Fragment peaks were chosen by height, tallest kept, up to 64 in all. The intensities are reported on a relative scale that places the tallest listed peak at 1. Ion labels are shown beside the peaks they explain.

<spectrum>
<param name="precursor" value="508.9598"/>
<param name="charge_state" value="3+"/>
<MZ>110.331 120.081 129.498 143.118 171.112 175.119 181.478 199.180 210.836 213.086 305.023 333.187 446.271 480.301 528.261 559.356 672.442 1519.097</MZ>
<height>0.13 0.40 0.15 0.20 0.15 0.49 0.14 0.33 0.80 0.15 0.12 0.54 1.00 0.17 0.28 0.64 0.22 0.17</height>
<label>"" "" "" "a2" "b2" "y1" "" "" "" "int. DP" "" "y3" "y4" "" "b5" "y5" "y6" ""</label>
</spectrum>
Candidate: VAELDPDLIIISAR, very strong
Monoisotopic mass: 1523.8559 Da
Error: +1.1 ppm
Bond coverage: 7 of 13
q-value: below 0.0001
Measured neutral mass: 1523.858 Da

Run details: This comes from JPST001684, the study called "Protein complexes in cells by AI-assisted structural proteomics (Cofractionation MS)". Material from Bacillus subtilis subsp. subtilis str. 168 was analysed. Experimental condition: strain: 168. Protease: trypsin. What were the spectra measured on? Q Exactive.